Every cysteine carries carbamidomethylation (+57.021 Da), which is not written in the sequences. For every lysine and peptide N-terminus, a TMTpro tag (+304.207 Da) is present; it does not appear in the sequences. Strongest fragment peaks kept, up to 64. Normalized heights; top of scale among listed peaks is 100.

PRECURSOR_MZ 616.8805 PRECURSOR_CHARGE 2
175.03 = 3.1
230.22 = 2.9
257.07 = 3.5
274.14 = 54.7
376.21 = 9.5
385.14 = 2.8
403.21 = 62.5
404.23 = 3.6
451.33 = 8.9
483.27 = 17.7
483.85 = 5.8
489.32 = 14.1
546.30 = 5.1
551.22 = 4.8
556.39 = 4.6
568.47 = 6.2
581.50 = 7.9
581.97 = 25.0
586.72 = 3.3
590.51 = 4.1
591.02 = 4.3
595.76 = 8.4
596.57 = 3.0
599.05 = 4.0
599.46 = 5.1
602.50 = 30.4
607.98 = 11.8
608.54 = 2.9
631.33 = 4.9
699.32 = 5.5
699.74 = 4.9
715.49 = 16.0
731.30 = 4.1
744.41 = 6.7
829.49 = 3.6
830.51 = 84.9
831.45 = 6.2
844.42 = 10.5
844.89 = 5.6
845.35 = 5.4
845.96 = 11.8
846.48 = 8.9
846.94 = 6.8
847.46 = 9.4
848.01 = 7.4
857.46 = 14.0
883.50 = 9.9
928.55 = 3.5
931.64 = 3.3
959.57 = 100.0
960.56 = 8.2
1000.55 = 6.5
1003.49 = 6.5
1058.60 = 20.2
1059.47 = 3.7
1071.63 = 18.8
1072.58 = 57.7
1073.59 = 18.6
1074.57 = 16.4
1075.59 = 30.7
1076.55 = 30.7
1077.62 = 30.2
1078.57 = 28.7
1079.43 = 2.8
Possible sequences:
* ALILDEVR | 0.99
Modifications: only the fixed ones
Formula: C49[13C]7H98N12[15N]2O16
Theoretical neutral mass: 1231.7461 Da
Precursor mass error: +0.3 ppm
Intensity explained: 50%
Neutral mass: 1231.746 Da
Order taken from the database: none
Annotation: [(175.03, "y1"), (257.07, "y2-NH3"), (274.14, "y2"), (376.21, "b1"), (385.14, "y3-H2O"), (403.21, "y3"), (404.23, "y3 isotope"), (489.32, "b2"), (602.50, "b3"), (607.98, "precursor-H2O²⁺"), (631.33, "y5"), (715.49, "b4"), (744.41, "y6"), (830.51, "b5"), (831.45, "b5 isotope"), (857.46, "y7"), (931.64, "a6"), (959.57, "b6"), (960.56, "b6 isotope"), (1058.60, "b7"), (1059.47, "b7 isotope")]

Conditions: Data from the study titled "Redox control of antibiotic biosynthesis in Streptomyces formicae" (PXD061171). Source organism: Streptomyces formicae. The sample: material: whole-cell biomass; medium: SFM agar; time: 5 days growth. Enzymatic digestion was performed using trypsin. The spectra come from Orbitrap Eclipse, and fragmentation was by CID. Expect fragment mass errors of up to 0.5 m/z.